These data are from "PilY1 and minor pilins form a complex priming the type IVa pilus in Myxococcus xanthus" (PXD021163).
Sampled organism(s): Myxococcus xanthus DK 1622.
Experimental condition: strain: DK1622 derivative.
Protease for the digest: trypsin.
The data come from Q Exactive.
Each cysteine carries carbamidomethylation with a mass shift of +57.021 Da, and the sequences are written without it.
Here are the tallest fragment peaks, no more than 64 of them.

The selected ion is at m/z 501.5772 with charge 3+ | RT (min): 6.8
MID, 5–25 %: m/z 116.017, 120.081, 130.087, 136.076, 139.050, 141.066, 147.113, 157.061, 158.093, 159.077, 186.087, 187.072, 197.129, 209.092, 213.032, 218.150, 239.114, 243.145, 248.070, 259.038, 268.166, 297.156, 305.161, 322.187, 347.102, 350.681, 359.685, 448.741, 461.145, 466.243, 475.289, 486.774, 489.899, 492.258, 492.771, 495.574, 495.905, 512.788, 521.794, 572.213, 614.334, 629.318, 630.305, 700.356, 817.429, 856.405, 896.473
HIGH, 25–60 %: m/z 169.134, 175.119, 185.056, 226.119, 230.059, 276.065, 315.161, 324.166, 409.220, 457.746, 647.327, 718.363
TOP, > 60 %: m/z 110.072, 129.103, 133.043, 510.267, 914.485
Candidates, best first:
  CDANKPVAHTSFR - 99%
Chemical formula: C63H99N21O20S
Calculated mass: 1501.7096 Da
Mass error: +0.1 ppm
Backbone bonds with an ion: 11 of 12
Source protein: Uncharacterized protein (MXAN_5628, Q1D0Q6)
Measured neutral mass: 1501.710 Da
Residues whose order the peaks leave open: C1-D2
What each peak is: 110.072 (Imm-H), 120.081 (Imm-F), 133.043 (a1), 158.093 (y1-NH3), 159.077 (internal-DA-CO), 169.134 (internal-PV-CO), 175.119 (y1), 186.087 (internal-AN), 187.072 (internal-DA), 197.129 (internal-PV), 239.114 (internal-HT), 243.145 (internal-NK), 248.070 (a2), 268.166 (internal-PVA), 276.065 (b2), 305.161 (y2-NH3), 315.161 (y5-H2O++), 322.187 (y2), 324.166 (y5++), 347.102 (b3), 350.681 (y6-H2O++), 359.685 (y6++), 409.220 (y3), 448.741 (y8-H2O++), 457.746 (y8++), 461.145 (b4), 492.258 (y4-H2O), 495.574 (parent-H2O+++), 495.905 (parent-NH3+++), 510.267 (y4), 512.788 (y9-H2O++), 521.794 (y9++), 572.213 (b5-NH3), 614.334 (y11++), 629.318 (y5-H2O), 630.305 (y5-NH3), 647.327 (y5), 700.356 (y6-H2O), 718.363 (y6), 817.429 (y7), 856.405 (b8), 896.473 (y8-H2O), 914.485 (y8)